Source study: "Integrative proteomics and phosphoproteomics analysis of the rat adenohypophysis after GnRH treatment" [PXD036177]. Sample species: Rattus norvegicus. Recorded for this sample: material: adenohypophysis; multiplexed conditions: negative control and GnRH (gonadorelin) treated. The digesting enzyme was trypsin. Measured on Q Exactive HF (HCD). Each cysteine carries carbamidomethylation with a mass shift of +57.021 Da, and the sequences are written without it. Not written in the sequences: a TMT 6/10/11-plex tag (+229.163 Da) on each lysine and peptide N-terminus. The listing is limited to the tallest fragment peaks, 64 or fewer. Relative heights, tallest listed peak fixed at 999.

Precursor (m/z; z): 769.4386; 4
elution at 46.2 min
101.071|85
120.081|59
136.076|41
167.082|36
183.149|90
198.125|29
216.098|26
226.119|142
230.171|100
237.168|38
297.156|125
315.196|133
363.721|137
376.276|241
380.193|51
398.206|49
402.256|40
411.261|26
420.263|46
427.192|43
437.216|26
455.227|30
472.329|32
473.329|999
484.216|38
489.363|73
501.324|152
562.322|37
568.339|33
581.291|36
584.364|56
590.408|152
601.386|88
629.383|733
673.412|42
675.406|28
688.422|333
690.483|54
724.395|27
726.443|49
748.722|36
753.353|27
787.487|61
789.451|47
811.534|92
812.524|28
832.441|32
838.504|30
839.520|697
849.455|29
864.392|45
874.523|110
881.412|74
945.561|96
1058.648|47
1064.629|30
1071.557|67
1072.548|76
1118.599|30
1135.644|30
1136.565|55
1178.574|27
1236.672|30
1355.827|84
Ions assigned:
m/z 473.33: y2
m/z 629.38: b4
m/z 839.52: b6
m/z 688.42: y4
m/z 376.28: y1
m/z 501.32: b3
m/z 226.12: internal-QP
m/z 297.16: internal-PQA
m/z 874.52: y6
m/z 230.17: whole tag
m/z 945.56: y7
m/z 601.39: y3
m/z 101.07: Q immonium
m/z 1355.83: y11
m/z 787.49: y5
m/z 584.36: y3-NH3
m/z 726.44: b5
m/z 398.21: internal-PQAT
m/z 1058.65: y8
m/z 427.19: internal-PSNQ
m/z 402.26: b2
m/z 237.17: y2++
m/z 455.23: internal-PQATG
m/z 1118.60: y20++
m/z 1064.63: b8
m/z 198.13: internal-QP-CO
m/z 216.10: internal-SQ
m/z 411.26: internal-PSLL
Candidate peptides: {"ATVQPLPQATGPSNQPSLLASVSQPK": "almost certain"}
PTMs: only the fixed ones; Monoisotopic mass: 3073.7177 Da; Mass error: +2.5 ppm; Bond coverage: 15 of 25; Measured neutral mass: 3073.725 Da